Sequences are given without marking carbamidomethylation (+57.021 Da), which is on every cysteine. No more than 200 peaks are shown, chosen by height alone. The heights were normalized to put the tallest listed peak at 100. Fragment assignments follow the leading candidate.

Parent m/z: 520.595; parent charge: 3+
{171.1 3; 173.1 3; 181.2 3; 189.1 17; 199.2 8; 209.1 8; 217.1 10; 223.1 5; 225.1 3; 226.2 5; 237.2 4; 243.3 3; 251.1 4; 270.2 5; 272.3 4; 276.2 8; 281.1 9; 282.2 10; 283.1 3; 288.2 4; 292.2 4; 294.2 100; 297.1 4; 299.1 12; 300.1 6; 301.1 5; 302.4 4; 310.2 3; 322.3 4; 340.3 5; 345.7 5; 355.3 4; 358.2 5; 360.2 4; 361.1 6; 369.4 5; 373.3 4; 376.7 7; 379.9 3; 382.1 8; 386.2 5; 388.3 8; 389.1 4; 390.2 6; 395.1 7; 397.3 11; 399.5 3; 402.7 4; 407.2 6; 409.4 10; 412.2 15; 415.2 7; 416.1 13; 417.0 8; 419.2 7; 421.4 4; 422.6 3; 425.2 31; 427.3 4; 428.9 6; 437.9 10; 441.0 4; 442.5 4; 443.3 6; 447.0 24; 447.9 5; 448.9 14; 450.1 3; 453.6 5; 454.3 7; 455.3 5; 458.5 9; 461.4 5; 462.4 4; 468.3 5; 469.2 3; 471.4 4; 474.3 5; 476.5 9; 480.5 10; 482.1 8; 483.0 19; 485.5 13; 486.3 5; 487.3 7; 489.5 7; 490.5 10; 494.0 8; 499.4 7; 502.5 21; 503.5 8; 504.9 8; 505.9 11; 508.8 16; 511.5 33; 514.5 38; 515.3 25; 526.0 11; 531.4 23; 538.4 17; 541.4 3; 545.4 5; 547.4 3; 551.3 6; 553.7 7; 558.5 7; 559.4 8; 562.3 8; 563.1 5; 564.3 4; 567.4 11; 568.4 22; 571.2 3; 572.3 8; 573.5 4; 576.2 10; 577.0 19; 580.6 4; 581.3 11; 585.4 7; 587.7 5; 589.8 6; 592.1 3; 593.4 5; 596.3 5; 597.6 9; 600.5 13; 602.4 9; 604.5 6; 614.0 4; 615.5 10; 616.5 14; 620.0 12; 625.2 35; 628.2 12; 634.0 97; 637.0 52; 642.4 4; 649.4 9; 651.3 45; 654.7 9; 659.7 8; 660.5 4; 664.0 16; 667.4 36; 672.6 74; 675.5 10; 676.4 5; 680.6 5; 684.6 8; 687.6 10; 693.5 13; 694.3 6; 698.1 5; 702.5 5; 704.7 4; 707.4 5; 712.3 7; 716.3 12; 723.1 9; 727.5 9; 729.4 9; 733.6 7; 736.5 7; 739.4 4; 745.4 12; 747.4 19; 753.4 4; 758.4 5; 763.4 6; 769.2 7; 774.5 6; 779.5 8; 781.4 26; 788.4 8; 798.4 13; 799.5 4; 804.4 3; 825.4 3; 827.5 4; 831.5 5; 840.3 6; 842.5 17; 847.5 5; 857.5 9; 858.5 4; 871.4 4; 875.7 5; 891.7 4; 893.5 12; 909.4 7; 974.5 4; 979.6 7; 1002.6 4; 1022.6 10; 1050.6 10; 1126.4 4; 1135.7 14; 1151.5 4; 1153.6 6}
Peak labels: 294.2 y2 +FK; 409.4 y3 +D; 651.3 y5 +EL; 779.5 y6 +K; 893.5 y7 +N; 1022.6 y8 +E; 1135.7 y9 +L; 568.4 y9^2; 637.0 y10^2 +H; 672.6 y11^2 +A; 723.1 y12^2 +T; 217.1 b2 +DT; 288.2 b3 +A; 425.2 b4 +H; 667.4 b6 +LE; 781.4 b7 +N; 909.4 b8 +K; 1151.5 b10 +EL; 634.0 b11^2 +D; 649.4 b6-18; 567.4 b10-18^2; 189.1 a2; 511.5 y8^2 or b9-17^2; 514.5 parent-18^3
Interpretation: DTAHLENKELDFK [confident, 99%]
Molecular formula: C68H106N18O24; Theoretical neutral mass: 1558.7627 Da; Explained intensity: 34%; Bonds covered: 10 of 12; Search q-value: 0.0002; Precursor neutral mass: 1558.763 Da; Residues the ladder does not order: E9-L10, F12-K13

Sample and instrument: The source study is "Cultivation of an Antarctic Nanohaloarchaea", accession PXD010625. The sample: run type: fraction series; organism: Candidatus Nanohaloarchaeum antarcticus with Halorubrum lacusprofundi (enrichment co-culture); material: cells (whole cell protein extract); extract: SDS-PAGE gel slice, in-gel trypsin digest; fraction: gel slice 95-175 kDa. Peptides were produced with trypsin as the protease. Mass spectrometer: Orbitrap Fusion Lumos. Fragments were measured at unit resolution, so match them within 0.5 m/z.